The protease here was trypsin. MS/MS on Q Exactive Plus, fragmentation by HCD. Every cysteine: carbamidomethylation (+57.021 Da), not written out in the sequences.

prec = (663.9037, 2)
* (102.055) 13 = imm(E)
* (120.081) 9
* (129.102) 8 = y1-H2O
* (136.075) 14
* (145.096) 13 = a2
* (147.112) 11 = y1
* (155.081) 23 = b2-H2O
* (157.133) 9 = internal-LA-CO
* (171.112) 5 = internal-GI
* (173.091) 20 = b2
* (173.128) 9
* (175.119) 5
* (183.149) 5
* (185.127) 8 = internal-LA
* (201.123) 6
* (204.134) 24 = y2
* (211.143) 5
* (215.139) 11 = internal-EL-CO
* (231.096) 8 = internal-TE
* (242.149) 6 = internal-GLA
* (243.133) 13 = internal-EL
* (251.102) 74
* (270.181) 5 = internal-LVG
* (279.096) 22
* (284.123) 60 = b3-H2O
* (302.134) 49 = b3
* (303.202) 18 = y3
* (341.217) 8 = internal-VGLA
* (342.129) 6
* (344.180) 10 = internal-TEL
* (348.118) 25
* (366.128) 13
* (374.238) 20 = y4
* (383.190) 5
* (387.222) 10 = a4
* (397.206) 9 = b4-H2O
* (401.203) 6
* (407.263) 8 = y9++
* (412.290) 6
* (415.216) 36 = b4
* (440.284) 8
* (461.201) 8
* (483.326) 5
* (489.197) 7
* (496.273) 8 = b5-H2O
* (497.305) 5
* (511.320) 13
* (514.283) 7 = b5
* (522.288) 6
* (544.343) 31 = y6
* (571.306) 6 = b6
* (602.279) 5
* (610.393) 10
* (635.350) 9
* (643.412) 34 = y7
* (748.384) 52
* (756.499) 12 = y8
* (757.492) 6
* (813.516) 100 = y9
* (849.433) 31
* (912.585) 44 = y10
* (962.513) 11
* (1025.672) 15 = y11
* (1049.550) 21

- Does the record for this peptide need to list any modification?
  Negative.

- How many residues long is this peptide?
  The peptide has 14 residues.

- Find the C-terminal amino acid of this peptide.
  Lysine, symbol K.

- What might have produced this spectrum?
  #1 ATELVGIVGLAVGK (prob. 99%)

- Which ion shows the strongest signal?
  m/z 813.516 = y9; the last 9 residues (GIVGLAVGK), charge 1+.

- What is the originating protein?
  Importin N-terminal domain-containing protein (Mp_1g01470, A0AAF6AKD4), residues 524 to 537; number of other genes with the same peptide: 1.

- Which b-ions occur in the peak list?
  b2, b3, b4, b5 and b6.